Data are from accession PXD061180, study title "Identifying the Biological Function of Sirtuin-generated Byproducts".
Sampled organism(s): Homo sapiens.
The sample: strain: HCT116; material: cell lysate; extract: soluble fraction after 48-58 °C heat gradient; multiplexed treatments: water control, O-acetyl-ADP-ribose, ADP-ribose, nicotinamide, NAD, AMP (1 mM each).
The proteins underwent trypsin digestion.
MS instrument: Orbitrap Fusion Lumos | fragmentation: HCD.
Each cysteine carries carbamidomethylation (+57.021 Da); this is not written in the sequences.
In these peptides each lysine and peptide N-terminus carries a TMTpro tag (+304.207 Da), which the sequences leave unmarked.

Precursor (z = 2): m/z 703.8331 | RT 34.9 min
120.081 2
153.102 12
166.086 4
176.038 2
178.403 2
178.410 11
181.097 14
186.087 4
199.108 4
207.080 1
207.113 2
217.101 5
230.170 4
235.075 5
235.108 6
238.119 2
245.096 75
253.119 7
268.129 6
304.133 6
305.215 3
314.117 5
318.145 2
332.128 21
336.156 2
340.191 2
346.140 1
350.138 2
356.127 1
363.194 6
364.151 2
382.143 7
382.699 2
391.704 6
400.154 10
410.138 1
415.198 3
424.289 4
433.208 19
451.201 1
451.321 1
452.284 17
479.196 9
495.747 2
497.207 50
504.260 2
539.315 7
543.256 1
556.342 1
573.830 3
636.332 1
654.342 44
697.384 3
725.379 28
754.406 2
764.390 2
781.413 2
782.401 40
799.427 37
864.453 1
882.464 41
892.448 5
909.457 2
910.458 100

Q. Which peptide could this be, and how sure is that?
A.
- FSDAGQPM[Oxidation]SF	99%

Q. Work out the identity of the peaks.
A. 120.081 F immonium; 166.086 y1; 186.087 internal-GQ; 207.080 internal-M[Oxidation]S-CO; 217.101 internal-PM[Oxidation]-CO; 235.075 internal-M[Oxidation]S; 235.108 y2-H2O; 245.096 internal-PM[Oxidation]; 253.119 y2; 305.215 tag ion; 314.117 internal-PM[Oxidation]S-H2O; 332.128 internal-PM[Oxidation]S; 336.156 y3-CH4SO; 382.143 y3-H2O; 400.154 y3; 424.289 a1; 433.208 y4-CH4SO; 452.284 b1; 479.196 y4-H2O; 497.207 y4; 539.315 b2; 636.332 b3-H2O; 654.342 b3; 697.384 a4; 725.379 b4; 754.406 a5; 764.390 b5-H2O; 782.401 b5; 882.464 a6; 892.448 b6-H2O; 910.458 b6

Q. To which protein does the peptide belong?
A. Nucleosome assembly protein 1-like 1 (NAP1L1, P55209), residues 203 to 212.